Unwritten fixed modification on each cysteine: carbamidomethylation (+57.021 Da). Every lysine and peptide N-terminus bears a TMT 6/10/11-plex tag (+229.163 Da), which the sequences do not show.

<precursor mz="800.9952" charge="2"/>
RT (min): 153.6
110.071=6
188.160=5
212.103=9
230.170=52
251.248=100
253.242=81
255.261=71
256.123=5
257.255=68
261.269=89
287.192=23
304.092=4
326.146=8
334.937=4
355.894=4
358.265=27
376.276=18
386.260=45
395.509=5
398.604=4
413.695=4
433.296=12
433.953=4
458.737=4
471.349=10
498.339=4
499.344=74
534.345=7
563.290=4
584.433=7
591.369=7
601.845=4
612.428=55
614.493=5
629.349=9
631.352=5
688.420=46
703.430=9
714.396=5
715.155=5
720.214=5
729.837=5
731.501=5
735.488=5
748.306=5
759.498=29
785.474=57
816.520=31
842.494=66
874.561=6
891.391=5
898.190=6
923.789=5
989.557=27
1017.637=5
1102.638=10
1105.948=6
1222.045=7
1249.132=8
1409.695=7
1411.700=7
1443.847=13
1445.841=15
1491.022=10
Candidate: GVLLFGPPGTGK (0.99)
Modifications: only the fixed ones | Molecular formula: C70[13C]8H127N15[15N]2O18 | Monoisotopic mass: 1599.9754 Da | Precursor mass error: +0.3 ppm | Backbone bonds with an ion: 11 of 11 | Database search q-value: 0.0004 | Protein's organism: Mytilus galloprovincialis | Observed mass: 1599.976 Da
Ion assignments:
376.276,y1
433.296,y2
534.345,y3
591.369,y4
688.420,y5
785.474,y6
842.494,y7
989.557,y8
1102.638,y9
287.192,b1
386.260,b2
499.344,b3
612.428,b4
759.498,b5
816.520,b6
358.265,a2
471.349,a3
584.433,a4
731.501,a5
230.170,cleaved tag

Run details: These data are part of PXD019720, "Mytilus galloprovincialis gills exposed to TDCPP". The origin of the sample is Mytilus galloprovincialis. enzyme=trypsin. The instrument used was LTQ Orbitrap Elite.